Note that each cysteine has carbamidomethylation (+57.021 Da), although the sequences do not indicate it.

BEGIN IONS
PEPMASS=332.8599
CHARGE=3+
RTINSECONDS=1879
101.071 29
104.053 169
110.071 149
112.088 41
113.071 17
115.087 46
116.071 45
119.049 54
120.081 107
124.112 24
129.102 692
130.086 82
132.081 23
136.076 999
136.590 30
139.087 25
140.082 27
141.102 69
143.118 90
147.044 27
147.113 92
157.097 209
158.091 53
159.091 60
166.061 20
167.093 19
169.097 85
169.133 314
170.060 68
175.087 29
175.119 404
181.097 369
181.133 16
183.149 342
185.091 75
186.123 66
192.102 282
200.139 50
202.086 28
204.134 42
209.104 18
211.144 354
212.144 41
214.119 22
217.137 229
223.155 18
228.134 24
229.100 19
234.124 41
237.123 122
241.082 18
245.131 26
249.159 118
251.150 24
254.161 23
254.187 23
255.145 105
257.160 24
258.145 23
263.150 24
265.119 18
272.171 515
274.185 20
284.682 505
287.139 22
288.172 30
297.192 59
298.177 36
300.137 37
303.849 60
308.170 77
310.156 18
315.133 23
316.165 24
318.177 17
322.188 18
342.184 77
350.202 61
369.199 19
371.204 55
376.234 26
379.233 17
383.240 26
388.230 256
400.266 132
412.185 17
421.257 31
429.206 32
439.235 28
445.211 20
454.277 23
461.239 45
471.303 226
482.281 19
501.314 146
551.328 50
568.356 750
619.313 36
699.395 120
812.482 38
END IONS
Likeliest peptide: SPLMPAKPR
Match probability: 0.99
Modifications: none
Calculated mass: 995.5586 Da
Explained intensity: 37%
Bonds covered: 8 of 8
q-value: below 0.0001
Source protein: Myelin-associated oligodendrocyte basic protein (Mobp, Q9D2P8)
Protein's organism: Mus musculus
Measured neutral mass: 995.558 Da
Residues whose order the peaks leave open: none
Assigned peaks: 175.119 is y1+ | 272.171 is y2+ | 136.590 is y2++ | 400.266 is y3+ | 471.303 is y4+ | 568.356 is y5+ | 284.682 is y5++ | 699.395 is y6+ | 350.202 is y6++ | 812.482 is y7+ | 303.849 is y8+++ | 185.091 is b2+ | 298.177 is b3+ | 158.091 is y1-NH3+ | 254.161 is y2-H2O+ | 255.145 is y2-NH3+ | 383.240 is y3-NH3+ | 454.277 is y4-NH3+ | 551.328 is y5-NH3+ | 157.097 is a2+ | 297.192 is int PAK | 300.137 is int MPA | 342.184 is int PLM | 439.235 is int PLMP | 104.053 is M immonium | 112.088 is R-NH3 immonium

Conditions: Taxon: Mus musculus. Experimental condition: strain: C57BL/6J; material: hippocampus; time: 7 days after status epilepticus induction. Peptides were generated by digestion with trypsin. Acquisition instrument: Q Exactive.